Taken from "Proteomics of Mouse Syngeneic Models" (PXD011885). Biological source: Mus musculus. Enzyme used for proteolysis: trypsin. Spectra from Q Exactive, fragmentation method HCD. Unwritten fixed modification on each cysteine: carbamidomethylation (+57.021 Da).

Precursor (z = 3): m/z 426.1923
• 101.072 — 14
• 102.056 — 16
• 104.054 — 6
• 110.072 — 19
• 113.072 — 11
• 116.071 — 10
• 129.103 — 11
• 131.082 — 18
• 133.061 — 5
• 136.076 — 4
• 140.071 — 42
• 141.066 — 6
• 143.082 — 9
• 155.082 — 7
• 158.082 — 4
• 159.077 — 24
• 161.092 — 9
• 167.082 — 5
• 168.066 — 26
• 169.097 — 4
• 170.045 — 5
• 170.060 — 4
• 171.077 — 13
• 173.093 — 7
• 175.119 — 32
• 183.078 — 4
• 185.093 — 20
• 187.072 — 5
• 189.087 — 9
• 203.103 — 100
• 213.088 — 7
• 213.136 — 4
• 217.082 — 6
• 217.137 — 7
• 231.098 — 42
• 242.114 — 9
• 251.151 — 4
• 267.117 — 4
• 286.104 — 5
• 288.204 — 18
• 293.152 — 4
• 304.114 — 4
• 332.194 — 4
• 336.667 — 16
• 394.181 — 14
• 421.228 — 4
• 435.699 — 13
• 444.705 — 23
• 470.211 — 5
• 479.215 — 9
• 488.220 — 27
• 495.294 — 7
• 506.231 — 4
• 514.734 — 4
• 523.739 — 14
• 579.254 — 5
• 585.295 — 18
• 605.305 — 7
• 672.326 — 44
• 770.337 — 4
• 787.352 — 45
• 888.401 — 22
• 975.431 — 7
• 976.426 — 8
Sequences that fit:
* TEASTDSCHLR, 0.99
Mods: only the fixed ones
Monoisotopic mass: 1275.5514 Da
Precursor error: +2.9 ppm
Bond coverage: 9 of 10
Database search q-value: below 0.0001
Taxon: Mus musculus
Residues the ladder does not order: T1-E2
Assignments: 175.119 = y1, 288.204 = y2, 213.136 = y3 2+, 585.295 = y4, 293.152 = y4 2+, 672.326 = y5, 336.667 = y5 2+, 787.352 = y6, 394.181 = y6 2+, 888.401 = y7, 444.705 = y7 2+, 975.431 = y8, 488.220 = y8 2+, 523.739 = y9 2+, 231.098 = b2, 435.699 = y7-H2O 2+, 479.215 = y8-H2O 2+, 514.734 = y9-H2O 2+, 579.254 = y10-H2O 2+, 213.088 = b2-H2O, 203.103 = a2, 131.082 = internal AS-CO, 141.066 = internal AS-H2O, 159.077 = internal AS, 161.092 = internal ST-CO, 171.077 = internal ST-H2O, 189.087 = internal ST, 217.082 = internal TD, 251.151 = internal HL, 286.104 = internal STD-H2O, 304.114 = internal STD, 102.056 = immonium E, 110.072 = immonium H, 976.426 = y8 isotope